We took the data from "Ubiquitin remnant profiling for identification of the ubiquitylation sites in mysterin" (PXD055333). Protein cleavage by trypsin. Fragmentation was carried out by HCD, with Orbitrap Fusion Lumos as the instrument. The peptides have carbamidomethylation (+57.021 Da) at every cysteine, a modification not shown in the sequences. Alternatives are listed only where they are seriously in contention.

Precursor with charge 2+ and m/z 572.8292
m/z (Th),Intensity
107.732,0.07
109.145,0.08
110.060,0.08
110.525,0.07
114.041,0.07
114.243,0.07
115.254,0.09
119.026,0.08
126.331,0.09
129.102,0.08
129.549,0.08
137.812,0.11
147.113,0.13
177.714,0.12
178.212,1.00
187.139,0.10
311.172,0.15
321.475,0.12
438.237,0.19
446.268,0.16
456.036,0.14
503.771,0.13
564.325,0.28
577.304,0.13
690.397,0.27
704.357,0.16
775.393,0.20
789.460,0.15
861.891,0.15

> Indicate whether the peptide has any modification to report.
Yes. To report: a diglycine remnant of ubiquitin on K8.

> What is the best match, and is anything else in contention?
QNLVIMGK[GG]K, 0.98

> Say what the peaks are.
129.102 y1-H2O | 147.113 y1 | 438.237 b4-NH3 | 446.268 y3 | 564.325 precursor-NH3²⁺ | 577.304 y4 | 690.397 y5 | 789.460 y6

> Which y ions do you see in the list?
y1, y3, y4, y5 and y6.

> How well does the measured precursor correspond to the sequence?
Computed m/z 572.8290, giving +0.4 ppm error.

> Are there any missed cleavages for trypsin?
None present.